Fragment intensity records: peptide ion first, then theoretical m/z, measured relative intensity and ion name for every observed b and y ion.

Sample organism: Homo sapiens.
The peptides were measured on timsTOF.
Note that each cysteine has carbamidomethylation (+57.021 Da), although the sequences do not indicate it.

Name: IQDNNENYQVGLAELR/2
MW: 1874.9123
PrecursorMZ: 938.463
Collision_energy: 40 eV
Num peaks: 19
357.177 85 b3
417.246 69 y3
471.220 75 b4
488.283 28 y4
585.263 70 b5
601.367 28 y5
658.388 100 y6
714.305 44 b6
757.457 36 y7
828.348 34 b7
885.515 28 y8
991.412 34 b8
1048.579 42 y9
1119.470 34 b9
1162.621 31 y10
1218.539 45 b10
1291.664 26 y11
1459.681 39 b13
1634.777 23 y14

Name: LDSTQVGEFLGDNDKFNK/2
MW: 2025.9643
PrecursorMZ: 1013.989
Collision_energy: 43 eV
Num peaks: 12
536.319 47 y4
545.257 96 b5
644.325 72 b6
701.346 32 b7
765.389 43 y6
830.389 100 b8
937.437 53 y8
977.457 74 b9
1050.521 47 y9
1090.542 47 b10
1383.654 56 y12
1610.781 27 y14

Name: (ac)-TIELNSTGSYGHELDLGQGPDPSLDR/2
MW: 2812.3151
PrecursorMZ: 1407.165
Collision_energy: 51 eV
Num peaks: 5
290.146 88 y2
700.351 56 b6
856.416 100 y8
1382.691 41 y13
1431.639 72 b13

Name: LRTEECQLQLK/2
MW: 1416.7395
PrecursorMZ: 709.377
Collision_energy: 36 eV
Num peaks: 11
260.197 59 y2
388.255 88 y3
500.283 88 b4
501.340 50 y4
629.325 100 b5
789.356 56 b6
789.429 41 y6
917.415 55 b7
918.471 40 y7
1030.499 90 b8
1158.557 53 b9